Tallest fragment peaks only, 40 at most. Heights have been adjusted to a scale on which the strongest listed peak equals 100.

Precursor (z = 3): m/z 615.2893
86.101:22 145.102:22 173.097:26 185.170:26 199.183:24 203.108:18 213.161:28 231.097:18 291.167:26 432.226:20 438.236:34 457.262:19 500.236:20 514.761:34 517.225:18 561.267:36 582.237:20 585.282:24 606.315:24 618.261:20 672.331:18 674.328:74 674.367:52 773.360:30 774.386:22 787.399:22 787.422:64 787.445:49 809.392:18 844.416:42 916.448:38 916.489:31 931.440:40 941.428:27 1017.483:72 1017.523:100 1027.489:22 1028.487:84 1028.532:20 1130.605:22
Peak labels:
1028.487  y10
844.416  y8
931.440  y9
438.236  y4
514.761  y10(2+)
291.167  y3
618.261  b6
672.331  y6
517.225  b5
Hits:
1. TAESQTPTPSATSFFSGK, 0.90
Modified residues: none; Elemental formula: C80H122N20O30; Precursor mass error: -9.5 ppm; Explained intensity: 24%; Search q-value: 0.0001; Species: Homo sapiens; Precursor neutral mass: 1842.846 Da

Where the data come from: The specimen is from Homo sapiens. Recorded for this sample: strain: induced pluripotent stem cell line 606A1, passage 46; material: cell lysate. The protein sample was treated with trypsin for digestion. Which instrument? TripleTOF 5600.